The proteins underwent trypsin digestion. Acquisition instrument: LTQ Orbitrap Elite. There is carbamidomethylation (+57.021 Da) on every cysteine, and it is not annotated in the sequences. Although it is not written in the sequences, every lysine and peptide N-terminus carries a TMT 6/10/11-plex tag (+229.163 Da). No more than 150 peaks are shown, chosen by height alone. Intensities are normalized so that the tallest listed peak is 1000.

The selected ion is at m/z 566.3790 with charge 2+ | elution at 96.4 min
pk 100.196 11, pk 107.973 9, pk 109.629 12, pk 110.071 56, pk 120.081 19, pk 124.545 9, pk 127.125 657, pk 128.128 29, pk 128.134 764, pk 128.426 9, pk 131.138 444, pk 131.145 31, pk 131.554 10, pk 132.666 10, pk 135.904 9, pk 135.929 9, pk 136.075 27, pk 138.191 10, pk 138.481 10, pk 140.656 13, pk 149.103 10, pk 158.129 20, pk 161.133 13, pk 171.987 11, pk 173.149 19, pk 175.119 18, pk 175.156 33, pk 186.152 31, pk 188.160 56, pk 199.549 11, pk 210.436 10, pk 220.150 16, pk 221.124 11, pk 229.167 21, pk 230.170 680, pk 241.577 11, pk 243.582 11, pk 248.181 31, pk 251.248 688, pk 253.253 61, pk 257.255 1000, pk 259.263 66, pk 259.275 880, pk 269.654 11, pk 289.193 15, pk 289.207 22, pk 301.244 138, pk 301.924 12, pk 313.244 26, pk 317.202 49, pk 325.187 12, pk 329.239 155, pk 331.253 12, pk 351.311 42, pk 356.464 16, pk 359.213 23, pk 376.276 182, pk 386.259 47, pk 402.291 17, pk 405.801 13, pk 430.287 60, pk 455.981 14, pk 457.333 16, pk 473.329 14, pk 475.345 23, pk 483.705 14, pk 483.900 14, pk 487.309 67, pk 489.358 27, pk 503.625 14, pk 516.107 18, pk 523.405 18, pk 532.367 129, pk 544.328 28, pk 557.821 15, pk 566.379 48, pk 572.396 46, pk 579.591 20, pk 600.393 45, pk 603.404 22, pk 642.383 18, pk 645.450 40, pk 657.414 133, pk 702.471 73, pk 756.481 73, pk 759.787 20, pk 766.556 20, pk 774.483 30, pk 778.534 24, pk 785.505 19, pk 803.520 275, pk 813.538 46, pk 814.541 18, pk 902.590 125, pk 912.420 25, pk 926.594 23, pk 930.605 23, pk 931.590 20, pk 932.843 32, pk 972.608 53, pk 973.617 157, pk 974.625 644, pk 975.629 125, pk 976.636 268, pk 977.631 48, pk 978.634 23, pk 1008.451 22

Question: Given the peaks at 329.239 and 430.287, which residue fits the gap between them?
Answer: Peak-to-peak difference 101.048; matches threonine (T), residue mass 101.048.

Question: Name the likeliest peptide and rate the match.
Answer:
1. VTGLGVK, probability 98%

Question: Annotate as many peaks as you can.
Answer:
| m/z | ion |
|---|---|
| 127.13 | tag reporter |
| 128.13 | tag reporter |
| 128.13 | tag reporter |
| 131.14 | tag reporter |
| 131.15 | tag reporter |
| 230.17 | cleaved tag |
| 301.24 | a1 |
| 329.24 | b1 |
| 376.28 | y1 |
| 402.29 | a2 |
| 430.29 | b2 |
| 457.33 | y2-H2O |
| 475.35 | y2 |
| 487.31 | b3 |
| 532.37 | y3 |
| 566.38 | precursor^2 |
| 572.40 | a4 |
| 600.39 | b4 |
| 645.45 | y4 |
| 657.41 | b5 |
| 702.47 | y5 |
| 756.48 | b6 |
| 785.51 | y6-H2O |
| 803.52 | y6 |

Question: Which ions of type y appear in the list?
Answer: y1, y2, y3, y4, y5 and y6.

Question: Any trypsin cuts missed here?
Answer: None present.